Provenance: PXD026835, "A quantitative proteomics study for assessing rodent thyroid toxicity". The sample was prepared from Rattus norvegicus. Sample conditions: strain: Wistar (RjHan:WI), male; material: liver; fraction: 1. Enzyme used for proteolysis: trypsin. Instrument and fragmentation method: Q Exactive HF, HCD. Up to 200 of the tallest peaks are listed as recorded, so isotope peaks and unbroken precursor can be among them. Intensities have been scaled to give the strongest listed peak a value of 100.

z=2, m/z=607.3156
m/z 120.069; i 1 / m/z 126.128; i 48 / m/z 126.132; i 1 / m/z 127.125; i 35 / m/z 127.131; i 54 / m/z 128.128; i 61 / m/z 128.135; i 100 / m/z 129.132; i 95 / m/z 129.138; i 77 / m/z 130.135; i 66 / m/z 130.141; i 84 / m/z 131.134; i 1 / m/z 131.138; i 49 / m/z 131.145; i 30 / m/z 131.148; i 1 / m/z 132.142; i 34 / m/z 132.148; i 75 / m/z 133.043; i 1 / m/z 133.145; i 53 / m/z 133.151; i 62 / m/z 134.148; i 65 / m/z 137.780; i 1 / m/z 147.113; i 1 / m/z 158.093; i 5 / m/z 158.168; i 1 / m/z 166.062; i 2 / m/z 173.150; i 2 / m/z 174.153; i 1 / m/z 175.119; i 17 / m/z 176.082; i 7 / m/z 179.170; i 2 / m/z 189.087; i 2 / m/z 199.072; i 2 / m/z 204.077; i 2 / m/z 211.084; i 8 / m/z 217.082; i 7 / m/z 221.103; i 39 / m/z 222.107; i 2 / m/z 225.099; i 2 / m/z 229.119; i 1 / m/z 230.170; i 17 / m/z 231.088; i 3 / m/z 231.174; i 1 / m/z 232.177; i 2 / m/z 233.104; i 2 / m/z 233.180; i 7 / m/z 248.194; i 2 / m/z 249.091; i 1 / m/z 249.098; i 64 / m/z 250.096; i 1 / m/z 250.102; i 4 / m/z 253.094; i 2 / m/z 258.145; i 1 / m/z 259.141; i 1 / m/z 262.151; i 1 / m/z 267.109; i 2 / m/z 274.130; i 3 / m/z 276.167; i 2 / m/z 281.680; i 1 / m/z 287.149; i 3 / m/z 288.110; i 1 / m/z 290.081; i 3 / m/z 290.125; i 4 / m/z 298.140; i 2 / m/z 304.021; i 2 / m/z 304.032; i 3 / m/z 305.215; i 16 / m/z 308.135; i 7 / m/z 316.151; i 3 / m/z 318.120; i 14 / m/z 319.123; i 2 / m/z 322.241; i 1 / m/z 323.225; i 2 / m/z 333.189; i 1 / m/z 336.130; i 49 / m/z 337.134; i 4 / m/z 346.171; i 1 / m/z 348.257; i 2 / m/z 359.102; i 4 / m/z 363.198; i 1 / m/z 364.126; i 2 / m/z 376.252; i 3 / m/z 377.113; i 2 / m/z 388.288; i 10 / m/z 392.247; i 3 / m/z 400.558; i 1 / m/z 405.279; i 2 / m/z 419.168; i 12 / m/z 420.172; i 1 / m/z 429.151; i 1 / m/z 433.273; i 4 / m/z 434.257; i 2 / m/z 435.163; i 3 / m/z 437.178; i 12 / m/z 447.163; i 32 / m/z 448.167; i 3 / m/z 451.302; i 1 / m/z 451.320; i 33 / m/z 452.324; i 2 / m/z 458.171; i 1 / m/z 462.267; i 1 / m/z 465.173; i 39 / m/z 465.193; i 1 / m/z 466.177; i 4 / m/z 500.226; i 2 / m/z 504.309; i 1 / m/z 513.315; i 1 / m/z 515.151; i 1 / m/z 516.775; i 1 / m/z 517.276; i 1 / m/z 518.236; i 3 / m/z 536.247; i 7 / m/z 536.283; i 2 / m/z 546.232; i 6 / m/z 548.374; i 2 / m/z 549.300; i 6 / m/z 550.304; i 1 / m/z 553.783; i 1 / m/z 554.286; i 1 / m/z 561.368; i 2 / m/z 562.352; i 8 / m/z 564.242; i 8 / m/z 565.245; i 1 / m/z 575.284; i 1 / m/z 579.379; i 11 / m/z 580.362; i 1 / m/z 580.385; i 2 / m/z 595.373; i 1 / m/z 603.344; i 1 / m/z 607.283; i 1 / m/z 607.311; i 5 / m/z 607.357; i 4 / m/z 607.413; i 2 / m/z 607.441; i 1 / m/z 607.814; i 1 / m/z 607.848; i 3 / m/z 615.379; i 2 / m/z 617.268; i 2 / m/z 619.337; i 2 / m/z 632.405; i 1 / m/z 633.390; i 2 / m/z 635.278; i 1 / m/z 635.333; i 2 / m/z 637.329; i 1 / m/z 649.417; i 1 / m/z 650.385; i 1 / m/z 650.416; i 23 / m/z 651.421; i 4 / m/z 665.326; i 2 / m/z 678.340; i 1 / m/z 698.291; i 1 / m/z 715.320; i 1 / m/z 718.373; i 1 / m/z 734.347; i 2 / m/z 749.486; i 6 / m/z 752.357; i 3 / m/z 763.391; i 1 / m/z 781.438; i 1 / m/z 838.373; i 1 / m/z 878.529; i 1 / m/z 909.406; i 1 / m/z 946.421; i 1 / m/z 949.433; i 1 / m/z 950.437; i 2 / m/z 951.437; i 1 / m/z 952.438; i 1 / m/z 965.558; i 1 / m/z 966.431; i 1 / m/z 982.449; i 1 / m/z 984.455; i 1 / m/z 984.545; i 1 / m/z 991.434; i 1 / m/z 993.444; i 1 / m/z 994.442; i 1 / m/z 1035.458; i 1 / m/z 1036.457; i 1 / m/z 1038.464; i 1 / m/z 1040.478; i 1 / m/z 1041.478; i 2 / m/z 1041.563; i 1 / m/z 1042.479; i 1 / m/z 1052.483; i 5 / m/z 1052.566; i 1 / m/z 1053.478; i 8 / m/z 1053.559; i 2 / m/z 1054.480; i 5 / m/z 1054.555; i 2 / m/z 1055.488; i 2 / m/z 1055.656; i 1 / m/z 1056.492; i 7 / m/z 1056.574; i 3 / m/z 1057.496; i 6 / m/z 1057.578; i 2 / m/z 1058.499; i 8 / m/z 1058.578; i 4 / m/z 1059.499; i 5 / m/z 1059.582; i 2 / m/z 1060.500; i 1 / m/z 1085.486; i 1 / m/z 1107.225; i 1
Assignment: [+304.2071]-AC[+57.0215]ESVSTR
How sure: highly likely
Modifications: a TMTpro tag on the N-terminus and carbamidomethylation on C2
Molecular formula: C42[13C]7H85N13[15N]2O18S
Precursor error: +6.0 ppm
Bond coverage: 7 of 7
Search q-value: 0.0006
Protein: Hexokinase-4 (Gck, P17712)
Taxon: Rattus norvegicus
Observed mass: 1212.617 Da
Annotation:
mz,ion
126.128,reporter ion
126.132,reporter ion
127.125,reporter ion
127.131,reporter ion
128.128,reporter ion
128.135,reporter ion
129.132,reporter ion
129.138,reporter ion
130.135,reporter ion
130.141,reporter ion
131.134,reporter ion
131.138,reporter ion
131.145,reporter ion
131.148,reporter ion
132.142,reporter ion
132.148,reporter ion
133.043,imm C(cam)
133.145,reporter ion
133.151,reporter ion
134.148,reporter ion
158.093,y1-NH3
175.119,y1
259.141,y2-NH3
276.167,y2
305.215,whole tag
346.171,y3-NH3
348.257,a1
363.198,y3
376.252,b1
462.267,y4
536.283,b2
549.300,y5
550.304,y5 13C
607.311,prec^2+
637.329,a3
665.326,b3
678.340,y6
734.347,b4-H2O
752.357,b4
838.373,y7